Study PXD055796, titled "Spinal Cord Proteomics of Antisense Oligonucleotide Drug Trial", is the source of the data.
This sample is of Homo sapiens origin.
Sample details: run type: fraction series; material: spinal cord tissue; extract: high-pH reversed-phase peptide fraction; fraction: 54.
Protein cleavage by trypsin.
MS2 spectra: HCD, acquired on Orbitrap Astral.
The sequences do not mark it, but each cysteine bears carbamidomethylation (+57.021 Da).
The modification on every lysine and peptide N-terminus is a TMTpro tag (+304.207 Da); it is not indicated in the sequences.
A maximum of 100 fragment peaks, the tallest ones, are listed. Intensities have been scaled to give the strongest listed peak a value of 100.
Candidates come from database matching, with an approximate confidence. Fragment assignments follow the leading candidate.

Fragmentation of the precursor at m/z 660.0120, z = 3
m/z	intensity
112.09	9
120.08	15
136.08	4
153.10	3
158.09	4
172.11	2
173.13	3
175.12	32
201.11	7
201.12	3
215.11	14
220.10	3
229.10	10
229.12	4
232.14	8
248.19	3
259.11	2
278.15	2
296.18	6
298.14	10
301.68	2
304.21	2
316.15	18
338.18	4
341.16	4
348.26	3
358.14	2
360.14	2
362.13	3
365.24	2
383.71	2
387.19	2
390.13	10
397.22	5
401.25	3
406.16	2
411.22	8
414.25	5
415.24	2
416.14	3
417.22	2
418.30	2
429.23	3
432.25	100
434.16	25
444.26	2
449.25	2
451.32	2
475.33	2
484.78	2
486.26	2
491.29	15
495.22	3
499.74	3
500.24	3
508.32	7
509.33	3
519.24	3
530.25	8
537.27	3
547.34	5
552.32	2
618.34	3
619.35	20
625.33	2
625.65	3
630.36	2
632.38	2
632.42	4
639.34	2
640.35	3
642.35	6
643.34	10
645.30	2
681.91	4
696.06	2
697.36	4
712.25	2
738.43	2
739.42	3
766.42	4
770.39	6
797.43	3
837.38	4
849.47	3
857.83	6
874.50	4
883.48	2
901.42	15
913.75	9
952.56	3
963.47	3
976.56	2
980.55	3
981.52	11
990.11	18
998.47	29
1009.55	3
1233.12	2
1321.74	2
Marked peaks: {"112.09": "immonium R-NH3", "120.08": "immonium F", "136.08": "immonium Y", "158.09": "y1-NH3", "175.12": "y1", "338.18": "y2", "360.14": "int. PMM", "491.29": "b1", "499.74": "y8++", "500.24": "y8++ 13C", "552.32": "y4", "619.35": "b2", "639.34": "y5", "738.43": "a3", "766.42": "b3", "770.39": "y6", "849.47": "b4-H2O", "901.42": "y7", "952.56": "a5", "980.55": "b5", "998.47": "y8"}
Putative IDs:
1. WQFTLPMMSTLYR, secure
PTMs: only the fixed ones
Precursor error: -1.8 ppm
Intensity explained: 29%
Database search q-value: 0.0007
From protein: Pre-mRNA-processing-splicing factor 8 (PRPF8, Q6P2Q9)
Location: 228-240
Taxon: Homo sapiens
Measured neutral mass: 1977.014 Da